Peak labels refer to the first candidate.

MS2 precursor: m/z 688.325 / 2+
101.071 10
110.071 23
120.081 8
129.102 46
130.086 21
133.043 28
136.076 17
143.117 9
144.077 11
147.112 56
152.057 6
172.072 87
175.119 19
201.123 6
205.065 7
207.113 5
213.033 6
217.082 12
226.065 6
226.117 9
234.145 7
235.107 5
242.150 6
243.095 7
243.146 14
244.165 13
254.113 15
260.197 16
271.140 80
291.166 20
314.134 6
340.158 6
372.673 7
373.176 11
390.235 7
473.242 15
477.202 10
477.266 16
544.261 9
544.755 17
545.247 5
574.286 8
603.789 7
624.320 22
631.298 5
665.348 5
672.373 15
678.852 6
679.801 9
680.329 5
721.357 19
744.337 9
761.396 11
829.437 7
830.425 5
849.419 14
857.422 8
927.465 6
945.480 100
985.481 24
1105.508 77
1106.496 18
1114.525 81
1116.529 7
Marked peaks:
945.480 y9
172.072 b2
271.140 b3
1105.508 y10
147.112 y1
129.102 y1-H2O
133.043 imm(C(cam))
110.071 imm(H)
130.086 y1-NH3
291.166 y3
477.266 y5
473.242 y9++
254.113 b3-NH3
243.146 a3
144.077 a2
761.396 y7
120.081 imm(F)
234.145 y2
390.235 y4
927.465 y9-H2O
235.107 internal FS
631.298 y12++
207.113 internal FS-CO
Rank 1: NGVC(cam)PSHFSVGSK
Match confidence: near certain
Theoretical neutral mass: 1374.6350 Da | Explained intensity: 57% | Cleavages seen: 10 of 12

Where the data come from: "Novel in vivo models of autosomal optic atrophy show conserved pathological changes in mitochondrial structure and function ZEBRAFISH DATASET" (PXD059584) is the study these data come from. The analysed material came from Danio rerio. Recorded for this sample: material: larval heads. The digesting enzyme was trypsin. Instrument: Q Exactive. Peaks come from MaxQuant's processed lists, in which most multiply charged fragments are given as 1+.